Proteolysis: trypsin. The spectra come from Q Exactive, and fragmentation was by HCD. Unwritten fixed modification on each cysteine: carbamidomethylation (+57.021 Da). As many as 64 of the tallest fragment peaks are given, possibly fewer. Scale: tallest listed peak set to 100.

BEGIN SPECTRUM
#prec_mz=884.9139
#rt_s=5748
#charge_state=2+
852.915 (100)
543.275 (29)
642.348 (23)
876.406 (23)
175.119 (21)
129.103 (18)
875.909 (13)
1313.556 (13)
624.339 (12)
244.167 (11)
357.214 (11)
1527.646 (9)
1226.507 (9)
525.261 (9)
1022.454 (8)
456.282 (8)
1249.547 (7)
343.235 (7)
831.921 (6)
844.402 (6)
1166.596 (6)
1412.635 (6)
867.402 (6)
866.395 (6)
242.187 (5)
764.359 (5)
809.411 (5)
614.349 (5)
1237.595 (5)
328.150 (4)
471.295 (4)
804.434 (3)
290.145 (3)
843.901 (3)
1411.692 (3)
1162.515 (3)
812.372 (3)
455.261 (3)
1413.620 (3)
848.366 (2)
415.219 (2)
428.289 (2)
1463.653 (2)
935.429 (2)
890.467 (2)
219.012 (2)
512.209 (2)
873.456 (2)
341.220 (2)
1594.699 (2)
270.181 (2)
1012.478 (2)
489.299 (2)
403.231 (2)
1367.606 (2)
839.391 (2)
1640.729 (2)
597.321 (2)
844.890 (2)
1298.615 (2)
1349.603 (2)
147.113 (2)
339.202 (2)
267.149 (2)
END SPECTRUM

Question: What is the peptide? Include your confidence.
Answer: KLDVSGM[+15.9949]SGNTMEIDR
Chance of being right: 99%

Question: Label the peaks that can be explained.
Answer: y1 = 175.119; y2 = 290.145; y3 = 403.231; y6 = 764.359; y8 = 935.429; y9 = 1022.454; y11 = 1226.507; y12 = 1313.556; y13 = 1412.635; y14 = 1527.646; y15 = 1640.729; b2 = 242.187; b3 = 357.214; b4 = 456.282; b15 = 1594.699; y11-CH4SO = 1162.515; y12-CH4SO = 1249.547; y14-CH4SO = 1463.653; b3-H2O = 339.202; a4 = 428.289; prec-CH4SO++ = 852.915; prec-H2O++ = 875.909; prec-NH3++ = 876.406; internal LDVS = 415.219

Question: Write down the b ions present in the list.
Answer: b2, b3, b4 and b15.

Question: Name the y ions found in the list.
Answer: y1, y2, y3, y6, y8, y9, y11, y12, y13, y14 and y15.

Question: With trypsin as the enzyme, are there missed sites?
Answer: 1 (after K1).

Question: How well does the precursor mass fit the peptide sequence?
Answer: The calculated m/z comes out at 884.9138, for an error of +0.1 ppm.